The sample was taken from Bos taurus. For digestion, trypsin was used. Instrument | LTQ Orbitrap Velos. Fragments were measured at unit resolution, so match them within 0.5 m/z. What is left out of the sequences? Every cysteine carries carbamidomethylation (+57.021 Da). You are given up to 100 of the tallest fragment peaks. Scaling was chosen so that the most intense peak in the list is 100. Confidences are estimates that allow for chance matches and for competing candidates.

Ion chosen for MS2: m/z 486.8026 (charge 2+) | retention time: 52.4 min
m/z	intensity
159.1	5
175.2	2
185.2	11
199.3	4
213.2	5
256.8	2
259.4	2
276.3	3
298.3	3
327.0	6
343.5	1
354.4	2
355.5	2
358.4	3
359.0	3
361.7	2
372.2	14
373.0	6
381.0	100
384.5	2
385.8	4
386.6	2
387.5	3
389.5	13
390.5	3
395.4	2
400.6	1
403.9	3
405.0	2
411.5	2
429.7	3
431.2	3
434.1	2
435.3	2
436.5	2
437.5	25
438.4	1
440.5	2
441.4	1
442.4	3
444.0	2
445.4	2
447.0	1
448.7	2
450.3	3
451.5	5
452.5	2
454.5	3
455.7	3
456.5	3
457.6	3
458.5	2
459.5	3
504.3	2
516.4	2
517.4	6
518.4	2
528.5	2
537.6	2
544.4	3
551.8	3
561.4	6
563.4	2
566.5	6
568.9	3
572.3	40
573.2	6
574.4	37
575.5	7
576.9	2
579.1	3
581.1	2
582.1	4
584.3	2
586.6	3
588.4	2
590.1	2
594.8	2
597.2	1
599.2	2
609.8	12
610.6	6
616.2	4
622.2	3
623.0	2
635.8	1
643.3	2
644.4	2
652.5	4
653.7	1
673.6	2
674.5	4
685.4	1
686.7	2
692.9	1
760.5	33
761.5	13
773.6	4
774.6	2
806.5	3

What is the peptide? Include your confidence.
{"VIWGKITR": "firm"}

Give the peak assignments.
159.1 (Imm-W), 175.2 (y1), 185.2 (a2), 213.2 (b2), 276.3 (y2), 372.2 (y3-NH3), 381.0 (y6++), 389.5 (y3), 390.5 (y3 M+1), 437.5 (y7++), 517.4 (y4), 518.4 (y4 M+1), 566.5 (b5-H2O), 574.4 (y5), 575.5 (y5 M+1), 760.5 (y6), 761.5 (y6 M+1)

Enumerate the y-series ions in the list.
y1, y2, y3, y4, y5, y6 and y7.

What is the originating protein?
Large ribosomal subunit protein eL33 (RPL35A, Q56JY1), residues 69 to 76; number of other genes with the same peptide: 1.

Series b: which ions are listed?
b2.